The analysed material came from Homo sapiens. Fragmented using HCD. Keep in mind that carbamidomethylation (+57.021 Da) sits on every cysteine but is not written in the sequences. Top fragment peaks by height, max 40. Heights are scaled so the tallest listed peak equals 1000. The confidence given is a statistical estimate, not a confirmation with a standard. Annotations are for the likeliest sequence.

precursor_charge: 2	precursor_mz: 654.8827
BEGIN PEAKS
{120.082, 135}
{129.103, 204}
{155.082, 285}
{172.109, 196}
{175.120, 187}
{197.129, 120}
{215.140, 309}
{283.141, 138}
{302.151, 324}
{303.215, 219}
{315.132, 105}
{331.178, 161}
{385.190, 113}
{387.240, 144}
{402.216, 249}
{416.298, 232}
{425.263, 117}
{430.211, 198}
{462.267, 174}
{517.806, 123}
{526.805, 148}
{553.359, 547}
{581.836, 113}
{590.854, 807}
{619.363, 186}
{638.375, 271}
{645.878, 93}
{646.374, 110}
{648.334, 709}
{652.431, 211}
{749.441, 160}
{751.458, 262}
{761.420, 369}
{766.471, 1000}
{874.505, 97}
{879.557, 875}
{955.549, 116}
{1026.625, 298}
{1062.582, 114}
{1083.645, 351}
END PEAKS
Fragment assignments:
m/z 303.215: y2
m/z 416.298: y3
m/z 553.359: y4
m/z 652.431: y5
m/z 766.471: y6
m/z 879.557: y7
m/z 1026.625: y8
m/z 1083.645: y9
m/z 590.854: y10++
m/z 619.363: y11++
m/z 283.141: b4
m/z 430.211: b5
m/z 581.836: b11++
m/z 129.103: y1-H2O
m/z 749.441: y6-NH3
m/z 402.216: a5
m/z 645.878: precursor-H2O++
m/z 646.374: precursor-NH3++
m/z 155.082: int GP
m/z 302.151: int PGF
m/z 120.082: immonium F
Rank 1: AGPGFINVHLRK
Reliability: confident, 99%
Bond coverage: 11 of 11
From protein: Arginine--tRNA ligase, cytoplasmic (RARS1, P54136)
Organism: Homo sapiens
Precursor neutral mass: 1307.751 Da
Order not fixed by the main ion series: none